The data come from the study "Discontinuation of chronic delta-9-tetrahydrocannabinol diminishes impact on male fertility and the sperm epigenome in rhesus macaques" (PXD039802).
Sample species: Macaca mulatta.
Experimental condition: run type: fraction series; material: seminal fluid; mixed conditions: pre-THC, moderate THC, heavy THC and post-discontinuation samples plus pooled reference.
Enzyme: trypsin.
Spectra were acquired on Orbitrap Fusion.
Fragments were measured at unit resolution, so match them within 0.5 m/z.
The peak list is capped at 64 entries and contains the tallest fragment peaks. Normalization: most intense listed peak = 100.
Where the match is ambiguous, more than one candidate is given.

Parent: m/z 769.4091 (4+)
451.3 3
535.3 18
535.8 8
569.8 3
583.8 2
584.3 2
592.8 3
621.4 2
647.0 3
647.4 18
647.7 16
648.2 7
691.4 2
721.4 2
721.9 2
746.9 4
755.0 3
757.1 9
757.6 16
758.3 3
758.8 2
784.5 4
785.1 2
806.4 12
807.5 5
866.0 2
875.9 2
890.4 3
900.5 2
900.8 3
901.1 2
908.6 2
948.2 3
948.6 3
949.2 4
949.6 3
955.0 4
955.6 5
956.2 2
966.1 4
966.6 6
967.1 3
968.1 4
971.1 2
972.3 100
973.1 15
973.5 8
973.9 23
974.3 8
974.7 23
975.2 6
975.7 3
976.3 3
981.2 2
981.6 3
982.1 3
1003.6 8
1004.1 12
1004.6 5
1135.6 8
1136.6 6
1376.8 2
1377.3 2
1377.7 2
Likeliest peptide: [TMTpro]-AWEDTLDK[TMTpro]YC[Carbamidomethyl]DREYAVK[TMTpro]
Conf.: 99%
Mods: a TMTpro tag on the N-terminus, a TMTpro tag on K8, carbamidomethylation on C10 and a TMTpro tag on K17; Matched intensity: 18%; Measured neutral mass: 3073.607 Da; Residues the ladder does not order: A1-E3, T5-D7, K8-D11, R12-Y14, A15-V16
Assigned peaks: y6^2 at 535.3 | y10^3 at 647.4 | b4 at 806.4 | y13^3 at 757.1 | b7 at 1135.6 | b7 iso1 at 1136.6 | b4 iso1 at 807.5 | y1 at 451.3 | b3 at 691.4 | y3 at 621.4